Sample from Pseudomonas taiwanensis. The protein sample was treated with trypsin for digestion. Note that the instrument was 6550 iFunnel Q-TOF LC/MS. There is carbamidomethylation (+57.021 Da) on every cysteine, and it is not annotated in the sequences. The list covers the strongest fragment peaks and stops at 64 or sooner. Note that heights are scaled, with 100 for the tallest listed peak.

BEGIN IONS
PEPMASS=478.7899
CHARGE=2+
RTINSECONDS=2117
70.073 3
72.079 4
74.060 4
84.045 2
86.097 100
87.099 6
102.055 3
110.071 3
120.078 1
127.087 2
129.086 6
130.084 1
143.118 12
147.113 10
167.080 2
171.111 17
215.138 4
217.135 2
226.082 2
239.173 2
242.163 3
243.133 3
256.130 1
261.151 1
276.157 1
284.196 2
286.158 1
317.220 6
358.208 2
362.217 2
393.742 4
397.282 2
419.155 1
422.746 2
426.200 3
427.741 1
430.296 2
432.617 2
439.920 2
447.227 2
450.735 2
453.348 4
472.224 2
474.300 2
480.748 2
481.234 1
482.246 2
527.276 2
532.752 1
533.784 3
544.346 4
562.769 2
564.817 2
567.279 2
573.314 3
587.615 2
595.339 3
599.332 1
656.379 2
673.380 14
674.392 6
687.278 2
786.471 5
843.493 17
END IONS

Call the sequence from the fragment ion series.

The 2+ precursor at m/z 478.7899 corresponds to a neutral mass of 955.565 Da.

y series read C-terminus first; origin at water plus a proton (19.018):
y1 147.113: +128.095 = K
y3 317.220: +170.107 = a gap that may be A + V, or G + L/I (this step gives no order)
y4 430.296: +113.076 = L/I
y5 544.346: +114.050 = N
y6 673.380: +129.034 = E
y7 786.471: +113.091 = L/I
y8 843.493: +57.022 = G
MH+ exceeds the last y ion by 113.08, corresponding to L/I

Starting from a proton (1.007), the b series reads from the N-terminus:
b2 171.111: +170.104 = a gap that may be A + V, or G + L/I (this step gives no order)
b3 284.196: +113.085 = L/I
b5 527.276: +243.080 = a gap that may be D + Q, or E + N (this step gives no order)

Reading, N- to C-terminus: LGLENL<gap 170.107>K (unresolved stretches are given as masses). Read L as L or I.

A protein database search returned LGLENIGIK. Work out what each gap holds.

170.107: GI, 170.106 by calculation
The whole peptide comes to 955.570 Da, against 955.565 measured.

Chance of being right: 0.99
Marked peaks: 86.097 immonium L/I, 843.493 y8, 171.111 b2, 673.380 y6, 143.118 a2, 147.113 y1, 87.099 immonium L/I isotope, 317.220 y3, 786.471 y7, 393.742 y7^2, 544.346 y5, 215.138 int LE-CO, 102.055 immonium E, 243.133 int LE, 84.045 immonium E-H2O, 430.296 y4, 284.196 b3, 527.276 b5, 130.084 y1-NH3